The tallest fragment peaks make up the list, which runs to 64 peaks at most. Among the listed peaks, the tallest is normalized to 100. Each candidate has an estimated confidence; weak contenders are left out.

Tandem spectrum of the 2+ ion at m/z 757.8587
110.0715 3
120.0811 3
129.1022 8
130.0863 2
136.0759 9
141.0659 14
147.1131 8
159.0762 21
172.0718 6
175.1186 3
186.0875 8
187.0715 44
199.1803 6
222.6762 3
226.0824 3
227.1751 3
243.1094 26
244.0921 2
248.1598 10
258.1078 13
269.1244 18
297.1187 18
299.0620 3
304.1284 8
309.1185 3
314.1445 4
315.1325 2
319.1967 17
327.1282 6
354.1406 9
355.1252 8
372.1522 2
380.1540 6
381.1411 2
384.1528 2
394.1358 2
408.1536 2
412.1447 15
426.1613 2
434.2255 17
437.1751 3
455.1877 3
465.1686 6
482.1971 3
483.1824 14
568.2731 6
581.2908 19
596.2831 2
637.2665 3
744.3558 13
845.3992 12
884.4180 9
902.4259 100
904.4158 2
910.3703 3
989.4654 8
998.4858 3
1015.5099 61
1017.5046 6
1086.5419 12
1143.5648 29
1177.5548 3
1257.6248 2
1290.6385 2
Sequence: GEANGAIGTYFDATK
Confidence: 0.99
Molecular formula: C66H99N17O24 | Error: -1.3 ppm | Explained intensity: 79% | Backbone bonds with an ion: 13 of 14 | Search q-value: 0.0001 | Measured neutral mass: 1513.703 Da
Peak annotations:
120.0811  imm(F)
129.1022  y1-H2O
130.0863  y1-NH3
136.0759  imm(Y)
147.1131  y1
159.0762  a2
172.0718  NG internal
186.0875  AN internal
187.0715  b2
243.1094  ANG internal
248.1598  y2
258.1078  b3
297.1187  EAN-H2O internal
314.1445  ANGA internal
315.1325  EAN internal
319.1967  y3
354.1406  b4-H2O
355.1252  b4-NH3
372.1522  b4
412.1447  b5-NH3
434.2255  y4
482.1971  b6-H2O
483.1824  b6-NH3
581.2908  y5
744.3558  y6
845.3992  y7
884.4180  y8-H2O
902.4259  y8
998.4858  y9-NH3
1015.5099  y9
1086.5419  y10
1143.5648  y11
1257.6248  y12

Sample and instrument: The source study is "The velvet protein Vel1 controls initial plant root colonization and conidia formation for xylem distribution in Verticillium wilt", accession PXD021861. Biological source: Verticillium dahliae JR2. The sample: strain: JR2; material: mycelium; medium: potato dextrose medium; time: 72 h growth; extract: GFP-Trap affinity pull-down. Proteins were proteolysed with trypsin. Which instrument? Q Exactive HF. Peaks come from MaxQuant's processed lists, in which most multiply charged fragments are given as 1+.